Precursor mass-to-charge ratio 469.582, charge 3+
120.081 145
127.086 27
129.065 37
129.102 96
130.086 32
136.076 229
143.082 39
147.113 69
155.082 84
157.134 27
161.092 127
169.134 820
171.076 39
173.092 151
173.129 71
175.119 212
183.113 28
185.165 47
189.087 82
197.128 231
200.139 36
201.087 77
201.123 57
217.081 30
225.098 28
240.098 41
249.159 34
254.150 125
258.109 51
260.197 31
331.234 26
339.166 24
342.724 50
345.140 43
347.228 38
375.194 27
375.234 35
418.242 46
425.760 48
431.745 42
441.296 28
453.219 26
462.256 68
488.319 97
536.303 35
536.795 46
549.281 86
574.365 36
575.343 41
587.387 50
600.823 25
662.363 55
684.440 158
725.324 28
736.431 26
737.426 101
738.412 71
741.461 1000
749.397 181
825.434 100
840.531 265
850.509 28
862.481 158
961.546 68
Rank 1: TSEQVLSLMKDR (confidence 99%)
Chemical formula: C58H103N17O21S
Calculated monoisotopic mass: 1405.7235 Da
Cleavages seen: 8 of 11
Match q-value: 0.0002
Annotation:
175.119 → y1 +R
418.242 → y3 +KD
549.281 → y4 +M
662.363 → y5 +L
749.397 → y6 +S
862.481 → y7 +L
431.745 → y7 2+
961.546 → y8 +V
189.087 → b2 +TS
536.303 → y9-H2O 2+
536.795 → y9-NH3 2+
600.823 → y10-H2O 2+
171.076 → b2-H2O
161.092 → a2

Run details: Experimental condition: organism: Metallosphaera javensis and Candidatus Micrarchaeota ARM-1; material: whole cells; treatment: co-culture with symbiont ARM-1. Digestion: trypsin. Mass spectrometer Orbitrap Exploris 480, fragmentation HCD.